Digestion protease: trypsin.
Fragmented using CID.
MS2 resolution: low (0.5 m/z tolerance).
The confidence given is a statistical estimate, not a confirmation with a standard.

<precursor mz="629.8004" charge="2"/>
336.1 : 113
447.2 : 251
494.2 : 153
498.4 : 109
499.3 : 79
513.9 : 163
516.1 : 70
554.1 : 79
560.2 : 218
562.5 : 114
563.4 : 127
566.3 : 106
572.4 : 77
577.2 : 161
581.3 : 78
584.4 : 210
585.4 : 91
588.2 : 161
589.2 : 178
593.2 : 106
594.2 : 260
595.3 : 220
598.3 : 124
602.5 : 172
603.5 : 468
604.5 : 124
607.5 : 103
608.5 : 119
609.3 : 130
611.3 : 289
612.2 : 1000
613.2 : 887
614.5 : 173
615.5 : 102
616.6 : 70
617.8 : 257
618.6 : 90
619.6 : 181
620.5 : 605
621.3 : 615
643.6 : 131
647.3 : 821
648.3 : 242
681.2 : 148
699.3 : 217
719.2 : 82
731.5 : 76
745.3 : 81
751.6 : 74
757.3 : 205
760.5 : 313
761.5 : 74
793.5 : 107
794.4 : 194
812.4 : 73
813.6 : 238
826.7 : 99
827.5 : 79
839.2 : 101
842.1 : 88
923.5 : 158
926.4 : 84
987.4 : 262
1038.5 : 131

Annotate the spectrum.
336.1 = b3; 447.2 = y4; 560.2 = y5; 594.2 = b5-H2O; 612.2 = b5; 620.5 = parent-H2O(2+); 647.3 = y6; 648.3 = y6 iso1; 681.2 = b6-H2O; 699.3 = b6; 760.5 = y7; 761.5 = y7 iso1; 794.4 = b7-H2O; 812.4 = b7; 923.5 = y8; 926.4 = b8; 1038.5 = y9

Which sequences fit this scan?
{"GYDYLSINDAK": 0.99}

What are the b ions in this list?
b3, b5, b6, b7 and b8.